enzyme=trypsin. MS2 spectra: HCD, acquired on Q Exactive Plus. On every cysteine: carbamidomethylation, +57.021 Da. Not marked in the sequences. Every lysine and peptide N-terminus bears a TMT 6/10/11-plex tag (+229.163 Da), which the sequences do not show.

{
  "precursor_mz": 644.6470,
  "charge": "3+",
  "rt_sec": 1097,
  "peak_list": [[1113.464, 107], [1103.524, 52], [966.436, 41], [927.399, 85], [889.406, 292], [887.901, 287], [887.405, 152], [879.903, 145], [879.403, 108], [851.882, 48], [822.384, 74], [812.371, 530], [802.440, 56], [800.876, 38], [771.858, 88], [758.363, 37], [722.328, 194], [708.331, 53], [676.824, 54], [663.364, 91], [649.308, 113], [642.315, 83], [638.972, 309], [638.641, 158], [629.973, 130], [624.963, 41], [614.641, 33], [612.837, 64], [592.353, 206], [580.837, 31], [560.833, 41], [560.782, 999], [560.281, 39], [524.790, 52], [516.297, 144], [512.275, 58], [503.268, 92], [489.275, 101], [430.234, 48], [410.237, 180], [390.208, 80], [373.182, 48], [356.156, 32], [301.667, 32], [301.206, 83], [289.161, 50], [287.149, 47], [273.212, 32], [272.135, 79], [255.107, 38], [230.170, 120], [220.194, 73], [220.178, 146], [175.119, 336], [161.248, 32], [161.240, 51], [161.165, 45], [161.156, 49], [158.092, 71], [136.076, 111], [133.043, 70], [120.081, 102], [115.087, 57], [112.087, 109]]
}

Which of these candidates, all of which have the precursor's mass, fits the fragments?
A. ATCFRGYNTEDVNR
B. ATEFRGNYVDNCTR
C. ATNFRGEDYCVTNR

Answer: C (ATNFRGEDYCVTNR). Counting the matched b and y ions gives 5 for A, 5 for B and 19 for C.

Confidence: 99%
Matched peaks:
175.119 → y1
289.161 → y2
390.208 → y3
489.275 → y4
649.308 → y5
812.371 → y6
927.399 → y7
1113.464 → y9
301.206 → b1
516.297 → b3
663.364 → b4
410.237 → b5^2+
503.268 → b7^2+
560.782 → b8^2+
642.315 → b9^2+
722.328 → b10^2+
771.858 → b11^2+
822.384 → b12^2+
879.403 → b13^2+
158.092 → y1-17
272.135 → y2-17
373.182 → y3-17
802.440 → b5-17
430.234 → b6-17^2+
1103.524 → b8-17
273.212 → a1
638.641 → precursor-18^3+
638.972 → precursor-17^3+
112.087 → Imm-R-17
120.081 → Imm-F
133.043 → Imm-C(cam)
136.076 → Imm-Y
230.170 → whole tag
879.903 → b13^2+ iso1